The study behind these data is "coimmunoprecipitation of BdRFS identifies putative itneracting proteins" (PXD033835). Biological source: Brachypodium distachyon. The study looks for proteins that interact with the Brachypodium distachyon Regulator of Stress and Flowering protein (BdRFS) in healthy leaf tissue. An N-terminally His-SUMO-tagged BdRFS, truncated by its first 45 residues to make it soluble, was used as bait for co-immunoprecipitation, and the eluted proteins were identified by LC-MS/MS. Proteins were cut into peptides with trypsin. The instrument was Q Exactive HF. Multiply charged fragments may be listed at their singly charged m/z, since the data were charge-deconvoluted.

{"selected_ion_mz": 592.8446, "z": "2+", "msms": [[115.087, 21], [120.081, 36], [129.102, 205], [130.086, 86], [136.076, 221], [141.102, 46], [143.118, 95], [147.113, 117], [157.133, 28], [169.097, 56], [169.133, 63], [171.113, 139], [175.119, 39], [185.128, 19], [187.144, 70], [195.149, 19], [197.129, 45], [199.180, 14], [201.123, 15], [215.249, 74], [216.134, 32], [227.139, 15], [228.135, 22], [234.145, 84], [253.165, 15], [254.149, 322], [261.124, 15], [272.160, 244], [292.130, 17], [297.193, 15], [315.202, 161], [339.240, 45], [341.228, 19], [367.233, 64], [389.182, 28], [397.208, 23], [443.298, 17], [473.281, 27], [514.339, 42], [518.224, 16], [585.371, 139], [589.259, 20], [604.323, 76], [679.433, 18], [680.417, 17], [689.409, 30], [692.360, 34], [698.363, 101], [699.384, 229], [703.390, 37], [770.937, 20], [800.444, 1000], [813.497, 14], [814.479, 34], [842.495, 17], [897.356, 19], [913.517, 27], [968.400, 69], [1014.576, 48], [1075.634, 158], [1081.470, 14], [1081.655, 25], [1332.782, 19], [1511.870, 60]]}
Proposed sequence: AVTIPVMAK[Formyl]AR
Reliability: 90%
Runners-up: none close
Modifications: formylation on K9; Elemental formula: C52H93N15O14S; Error: -0.1 ppm; Matched intensity: 46%; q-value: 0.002
Annotated peaks: 800.44: y7; 254.15: b3-H2O; 272.16: b3; 171.11: b2; 143.12: a2; 604.32: y5; 367.23: b4-H2O; 169.13: internal PV-CO; 1014.58: y9; 197.13: internal PV; 175.12: y1; 703.39: y6; 473.28: y4; 228.14: internal AK[Formyl]; 201.12: internal VT